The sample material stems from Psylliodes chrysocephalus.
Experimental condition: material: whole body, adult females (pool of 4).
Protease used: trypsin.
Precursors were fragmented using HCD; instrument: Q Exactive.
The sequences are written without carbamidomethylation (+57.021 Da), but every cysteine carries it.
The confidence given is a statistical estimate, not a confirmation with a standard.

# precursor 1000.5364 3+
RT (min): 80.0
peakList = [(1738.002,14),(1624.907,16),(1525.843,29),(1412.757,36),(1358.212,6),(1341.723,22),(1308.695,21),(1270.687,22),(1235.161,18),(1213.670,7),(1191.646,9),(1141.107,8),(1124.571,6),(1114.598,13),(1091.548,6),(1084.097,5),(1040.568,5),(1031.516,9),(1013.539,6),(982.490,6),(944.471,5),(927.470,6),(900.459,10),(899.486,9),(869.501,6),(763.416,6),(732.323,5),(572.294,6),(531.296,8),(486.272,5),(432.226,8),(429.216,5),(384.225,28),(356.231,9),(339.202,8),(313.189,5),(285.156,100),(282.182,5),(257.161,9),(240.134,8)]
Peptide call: ANVVFSTNSDQVLVIAAGVTLHETMLAAK
Assignment confidence: near certain
Modified residues: none | Calculated mass: 2998.5798 Da | Precursor mass error: +2.5 ppm | Explained intensity: 82% | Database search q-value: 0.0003 | Measured neutral mass: 2998.587 Da
Fragment annotation: 257.161: a3, 285.156: b3, 313.189: int. NVV, 356.231: a4, 384.225: b4, 531.296: b5, 763.416: y7, 869.501: y17++, 900.459: y8, 1013.539: y9, 1040.568: y20++, 1084.097: y21++, 1114.598: y10, 1141.107: y22++, 1191.646: y23++, 1213.670: y11, 1235.161: y24++, 1270.687: y12, 1308.695: y25++, 1341.723: y13, 1358.212: y26++, 1412.757: y14, 1525.843: y15, 1624.907: y16, 1738.002: y17